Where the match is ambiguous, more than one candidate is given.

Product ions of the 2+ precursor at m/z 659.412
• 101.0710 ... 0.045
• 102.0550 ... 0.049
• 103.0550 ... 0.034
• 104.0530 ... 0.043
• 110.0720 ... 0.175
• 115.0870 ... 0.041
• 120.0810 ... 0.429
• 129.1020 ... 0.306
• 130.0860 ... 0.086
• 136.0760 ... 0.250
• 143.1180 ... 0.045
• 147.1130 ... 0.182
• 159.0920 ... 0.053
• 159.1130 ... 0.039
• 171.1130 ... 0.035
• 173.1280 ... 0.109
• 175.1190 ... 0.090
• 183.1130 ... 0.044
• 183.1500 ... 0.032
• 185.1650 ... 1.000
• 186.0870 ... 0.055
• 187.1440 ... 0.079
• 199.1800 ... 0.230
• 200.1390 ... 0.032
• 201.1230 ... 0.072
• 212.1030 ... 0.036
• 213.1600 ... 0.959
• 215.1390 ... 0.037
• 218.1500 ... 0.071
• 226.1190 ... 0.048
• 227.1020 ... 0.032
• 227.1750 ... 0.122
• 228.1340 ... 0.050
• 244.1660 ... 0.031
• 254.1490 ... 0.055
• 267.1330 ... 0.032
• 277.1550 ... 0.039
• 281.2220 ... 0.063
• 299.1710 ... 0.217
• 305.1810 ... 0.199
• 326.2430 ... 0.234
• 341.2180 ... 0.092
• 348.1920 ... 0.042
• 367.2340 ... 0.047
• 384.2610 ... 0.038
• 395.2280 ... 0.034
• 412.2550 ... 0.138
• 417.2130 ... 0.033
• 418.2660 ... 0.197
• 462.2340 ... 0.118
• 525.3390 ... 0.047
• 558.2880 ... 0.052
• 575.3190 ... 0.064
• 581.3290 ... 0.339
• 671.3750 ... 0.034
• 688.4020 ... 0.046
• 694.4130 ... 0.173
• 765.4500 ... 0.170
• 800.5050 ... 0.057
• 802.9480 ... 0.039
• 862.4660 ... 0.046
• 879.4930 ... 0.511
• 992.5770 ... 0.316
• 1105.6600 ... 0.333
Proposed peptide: LVLLNAIYLSAK
P(correct): 99%
Modified residues: none; Chemical formula: C63H108N14O16; Theoretical neutral mass: 1316.8068 Da; Protein's organism: Homo sapiens
Fragment annotation: y1-H2O at 129.1020, y1-NH3 at 130.0860, Imm-Y at 136.0760, y1 at 147.1130, a2 at 185.1650, int. NA at 186.0870, int. LL-CO at 199.1800, y2-H2O at 200.1390, y2-NH3 at 201.1230, b2 at 213.1600, y2 at 218.1500, int. LL at 227.1750, int. LN at 228.1340, int. IY at 277.1550, int. LNA at 299.1710, y3 at 305.1810, b3 at 326.2430, int. LLN at 341.2180, int. AIY at 348.1920, int. LLNA at 412.2550, y4 at 418.2660, int. NAIY at 462.2340, y5 at 581.3290, y6 at 694.4130, y7 at 765.4500, y8-NH3 at 862.4660, y8 at 879.4930, y9 at 992.5770, y10 at 1105.6600

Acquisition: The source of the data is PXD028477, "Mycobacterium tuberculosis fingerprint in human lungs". Species in the dataset: Homo sapiens and Mycobacterium tuberculosis H37Rv. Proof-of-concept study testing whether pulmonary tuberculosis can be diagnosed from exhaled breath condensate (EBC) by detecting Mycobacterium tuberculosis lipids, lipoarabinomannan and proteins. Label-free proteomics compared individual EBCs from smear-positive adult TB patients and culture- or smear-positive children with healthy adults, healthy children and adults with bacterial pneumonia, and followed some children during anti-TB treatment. Sample details: material: exhaled breath condensate; extract: total protein, trypsin digest. The digestion used trypsin. The instrument was Q Exactive HF-X.